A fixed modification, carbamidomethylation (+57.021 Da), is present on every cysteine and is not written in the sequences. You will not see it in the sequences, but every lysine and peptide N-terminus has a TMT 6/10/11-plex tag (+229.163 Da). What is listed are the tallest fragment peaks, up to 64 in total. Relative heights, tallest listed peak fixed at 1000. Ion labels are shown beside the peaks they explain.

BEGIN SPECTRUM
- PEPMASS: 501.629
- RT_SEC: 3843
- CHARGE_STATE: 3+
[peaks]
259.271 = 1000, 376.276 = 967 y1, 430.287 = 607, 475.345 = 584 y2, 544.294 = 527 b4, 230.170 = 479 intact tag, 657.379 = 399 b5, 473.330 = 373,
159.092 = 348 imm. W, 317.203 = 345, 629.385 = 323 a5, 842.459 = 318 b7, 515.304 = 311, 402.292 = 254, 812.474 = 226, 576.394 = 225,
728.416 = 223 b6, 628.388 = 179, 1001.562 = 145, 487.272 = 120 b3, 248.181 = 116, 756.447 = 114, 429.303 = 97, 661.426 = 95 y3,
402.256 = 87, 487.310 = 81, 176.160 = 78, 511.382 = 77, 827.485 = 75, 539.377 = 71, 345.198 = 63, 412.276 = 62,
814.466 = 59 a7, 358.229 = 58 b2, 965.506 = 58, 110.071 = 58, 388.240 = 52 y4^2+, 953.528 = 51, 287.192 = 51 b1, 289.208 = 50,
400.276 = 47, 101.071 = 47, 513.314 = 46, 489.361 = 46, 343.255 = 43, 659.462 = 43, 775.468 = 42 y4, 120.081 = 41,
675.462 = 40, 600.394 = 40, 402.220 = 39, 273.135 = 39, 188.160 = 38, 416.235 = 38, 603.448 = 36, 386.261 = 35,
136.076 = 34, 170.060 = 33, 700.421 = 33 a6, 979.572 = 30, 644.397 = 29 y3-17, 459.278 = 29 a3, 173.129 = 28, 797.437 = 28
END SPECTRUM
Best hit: GAEGLANWVK
Est. probability: 0.99
Modifications: only the fixed ones
Formula: C63[13C]8H113N15[15N]2O18
Calculated monoisotopic mass: 1501.8659 Da
Share of listed intensity explained: 46%
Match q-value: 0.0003
Source protein: Pyruvate carboxylase (pyc, Q9KWU4)
Location: 520-529
Protein's organism: Bacillus subtilis
Measured neutral mass: 1501.865 Da

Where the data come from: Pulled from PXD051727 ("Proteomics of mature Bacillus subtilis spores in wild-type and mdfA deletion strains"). The sample originates from Bacillus subtilis PY79. Experimental condition: strain: PY79; material: mature spores; extract: high pH reversed-phase peptide fraction; fraction: 5. Digestion was done with trypsin. Instrument | Orbitrap Fusion.